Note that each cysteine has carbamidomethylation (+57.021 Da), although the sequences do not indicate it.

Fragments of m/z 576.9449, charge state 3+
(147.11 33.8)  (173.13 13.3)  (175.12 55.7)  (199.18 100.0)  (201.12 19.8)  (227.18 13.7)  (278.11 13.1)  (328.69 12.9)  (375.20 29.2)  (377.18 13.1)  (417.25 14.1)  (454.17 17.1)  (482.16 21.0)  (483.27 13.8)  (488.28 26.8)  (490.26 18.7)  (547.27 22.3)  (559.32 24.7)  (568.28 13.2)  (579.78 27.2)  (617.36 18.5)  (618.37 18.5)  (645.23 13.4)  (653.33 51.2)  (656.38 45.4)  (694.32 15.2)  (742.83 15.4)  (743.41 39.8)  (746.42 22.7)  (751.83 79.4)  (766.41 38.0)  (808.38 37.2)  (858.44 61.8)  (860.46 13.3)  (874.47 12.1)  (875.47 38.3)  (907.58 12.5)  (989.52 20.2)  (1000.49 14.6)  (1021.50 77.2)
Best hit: LIDNDHYDSPAIAER
Certainty: 0.99
Close rivals: nothing close
PTMs: none
Precursor error: +0.8 ppm
Matched intensity: 59%
Measured neutral mass: 1727.813 Da
Residues whose order the peaks leave open: N4-D5, A13-E14
Peaks accounted for: 175.12 (y(1)), 199.18 (a(2)), 227.18 (b(2)), 328.69 (y(6)^2), 375.20 (y(3)), 482.16 (int(DNDH)), 488.28 (y(4)), 559.32 (y(5)), 579.78 (y(10)^2), 656.38 (y(6)), 694.32 (y(12)^2), 742.83 (y(13)-18^2), 743.41 (y(7)), 751.83 (y(13)^2), 808.38 (y(14)^2), 858.44 (y(8)), 1021.50 (y(9))

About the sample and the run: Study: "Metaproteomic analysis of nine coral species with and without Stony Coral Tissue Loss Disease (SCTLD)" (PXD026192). Cleavage enzyme: trypsin. Spectra were acquired on Orbitrap Fusion Lumos.